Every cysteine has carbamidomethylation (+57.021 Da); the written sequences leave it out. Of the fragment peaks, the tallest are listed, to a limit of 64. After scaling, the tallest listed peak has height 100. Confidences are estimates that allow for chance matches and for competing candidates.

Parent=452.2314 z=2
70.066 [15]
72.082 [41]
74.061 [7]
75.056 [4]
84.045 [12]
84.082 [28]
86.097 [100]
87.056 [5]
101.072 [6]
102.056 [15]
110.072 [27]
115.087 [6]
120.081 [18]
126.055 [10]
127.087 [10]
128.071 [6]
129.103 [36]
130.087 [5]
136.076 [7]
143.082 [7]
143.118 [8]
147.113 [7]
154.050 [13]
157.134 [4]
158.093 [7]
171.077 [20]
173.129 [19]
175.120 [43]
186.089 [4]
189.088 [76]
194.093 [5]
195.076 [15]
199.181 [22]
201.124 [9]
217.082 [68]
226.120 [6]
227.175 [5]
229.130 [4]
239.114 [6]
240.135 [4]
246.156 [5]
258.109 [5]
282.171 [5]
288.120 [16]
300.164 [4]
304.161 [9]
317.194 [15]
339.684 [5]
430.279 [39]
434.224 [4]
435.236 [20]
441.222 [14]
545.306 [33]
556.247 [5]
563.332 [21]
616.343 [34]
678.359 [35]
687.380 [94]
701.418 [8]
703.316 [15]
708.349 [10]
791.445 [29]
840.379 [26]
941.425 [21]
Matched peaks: 175.120 -> y1 +R, 246.156 -> y2 +A, 317.194 -> y3 +A, 430.279 -> y4 +L, 545.306 -> y5 +D, 616.343 -> y6 +A, 687.380 -> y7 +A, 217.082 -> b2 +SE, 288.120 -> b3 +A, 158.093 -> y1-NH3, 229.130 -> y2-NH3, 300.164 -> y3-NH3, 189.088 -> a2, 115.087 -> int. AA-CO, 143.082 -> int. AA, 258.109 -> int. AAD, 84.045 -> immonium E-H2O, 86.097 -> immonium L/I, 102.056 -> immonium E
Candidates, best first:
* SEAADLAAR (50%)
* SEAADIAAR (50%)

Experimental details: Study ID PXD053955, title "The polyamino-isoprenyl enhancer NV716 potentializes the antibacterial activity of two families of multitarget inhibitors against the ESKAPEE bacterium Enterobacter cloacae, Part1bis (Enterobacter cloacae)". Source species: Enterobacter cloacae. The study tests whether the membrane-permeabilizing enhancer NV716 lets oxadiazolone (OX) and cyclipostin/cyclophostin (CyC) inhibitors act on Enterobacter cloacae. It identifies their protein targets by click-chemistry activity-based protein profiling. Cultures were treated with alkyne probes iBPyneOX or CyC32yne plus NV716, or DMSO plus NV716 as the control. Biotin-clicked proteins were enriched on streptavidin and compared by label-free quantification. Protease used: trypsin. Run on Q Exactive Plus. The software merged each recognised isotope cluster into one peak at charge 1.